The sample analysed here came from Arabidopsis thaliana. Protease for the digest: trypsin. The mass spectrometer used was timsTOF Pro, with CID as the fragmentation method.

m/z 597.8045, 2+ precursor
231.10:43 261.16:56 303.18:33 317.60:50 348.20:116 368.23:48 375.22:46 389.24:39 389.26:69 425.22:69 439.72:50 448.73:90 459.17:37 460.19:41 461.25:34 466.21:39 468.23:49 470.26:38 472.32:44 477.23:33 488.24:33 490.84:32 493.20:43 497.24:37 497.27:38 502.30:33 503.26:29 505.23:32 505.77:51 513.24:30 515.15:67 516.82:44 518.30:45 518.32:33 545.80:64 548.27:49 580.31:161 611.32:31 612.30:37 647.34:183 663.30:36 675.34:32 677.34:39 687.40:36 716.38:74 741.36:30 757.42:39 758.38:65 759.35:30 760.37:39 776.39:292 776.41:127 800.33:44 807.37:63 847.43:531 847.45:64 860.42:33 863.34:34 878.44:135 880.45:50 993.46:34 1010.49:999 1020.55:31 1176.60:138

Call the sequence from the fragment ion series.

The precursor appears at m/z 597.8045 with charge 2+; its neutral mass is 1193.594 Da.

y series, C-terminal residue first, counted from water plus a proton (19.018):
y2 261.16: +242.14 = a gap consistent with E + L/I, or K + N
y3 389.26: +128.10 = K
y4 518.30: +129.04 = E
y5 647.34: +129.04 = E
y6 776.39: +129.05 = E
y7 847.43: +71.04 = A
y8 1010.49: +163.06 = Y
Last y -> MH+ (whole peptide): 184.11 = a gap consistent with A + L/I

Putting the steps together: {184.11}YAEEEK{242.14}. This is not a full sequence.

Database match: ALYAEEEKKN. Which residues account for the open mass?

AL weighs 184.121, for the gap of 184.11.
KN weighs 242.138, for the gap of 242.14.
Whole peptide: calculated 1193.593 Da, measured 1193.594.

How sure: secure
Annotation: y8 (1010.49); y7 (847.43); y6 (776.39); y5 (647.34); b3 (348.20); y3 (389.26); y6-18 (758.38); y2 (261.16); y4 (518.30); YAEE internal (493.20); y8-17^2 (497.24); y8-17 (993.46)